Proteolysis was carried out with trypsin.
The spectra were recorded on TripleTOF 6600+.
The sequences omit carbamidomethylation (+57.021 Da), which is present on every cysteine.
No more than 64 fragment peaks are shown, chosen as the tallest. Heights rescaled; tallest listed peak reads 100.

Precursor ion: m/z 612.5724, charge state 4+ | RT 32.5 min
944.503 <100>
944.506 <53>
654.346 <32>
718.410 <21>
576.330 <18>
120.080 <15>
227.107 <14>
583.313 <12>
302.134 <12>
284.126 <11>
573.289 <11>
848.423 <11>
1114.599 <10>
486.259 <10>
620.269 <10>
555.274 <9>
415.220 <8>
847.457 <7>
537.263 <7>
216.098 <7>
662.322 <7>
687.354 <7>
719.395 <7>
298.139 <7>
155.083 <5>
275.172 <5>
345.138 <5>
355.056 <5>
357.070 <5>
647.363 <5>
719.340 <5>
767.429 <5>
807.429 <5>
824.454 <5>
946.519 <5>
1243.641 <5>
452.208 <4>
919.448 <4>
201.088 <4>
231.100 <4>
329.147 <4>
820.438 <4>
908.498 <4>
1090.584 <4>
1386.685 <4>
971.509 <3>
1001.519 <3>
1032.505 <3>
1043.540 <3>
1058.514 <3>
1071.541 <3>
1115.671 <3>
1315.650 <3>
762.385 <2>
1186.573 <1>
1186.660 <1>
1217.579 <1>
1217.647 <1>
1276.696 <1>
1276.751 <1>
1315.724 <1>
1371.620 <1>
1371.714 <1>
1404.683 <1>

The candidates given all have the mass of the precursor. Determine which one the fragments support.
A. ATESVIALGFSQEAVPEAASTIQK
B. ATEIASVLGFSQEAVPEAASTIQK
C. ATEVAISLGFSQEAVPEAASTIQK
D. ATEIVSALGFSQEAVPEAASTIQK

B (ATEIASVLGFSQEAVPEAASTIQK).

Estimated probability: 99%
Marked peaks: y2 = 275.172; y5 = 576.330; y6 = 647.363; y7 = 718.410; y8 = 847.457; y9 = 944.506; y11 = 1114.599; y12 = 1243.641; y13 = 1371.714; b3 = 302.134; b4 = 415.220; b5 = 486.259; b6 = 573.289; b14 = 1404.683; b2-H2O = 155.083; b3-H2O = 284.126; b6-H2O = 555.274; b7-H2O = 654.346; b8-H2O = 767.429; b9-H2O = 824.454; b10-H2O = 971.509; b13-H2O = 1315.650; b14-H2O = 1386.685; internal EA = 201.088; internal SQ = 216.098; internal TE = 231.100; internal PEA = 298.139; internal QEA = 329.147; internal SQE = 345.138; imm(F) = 120.080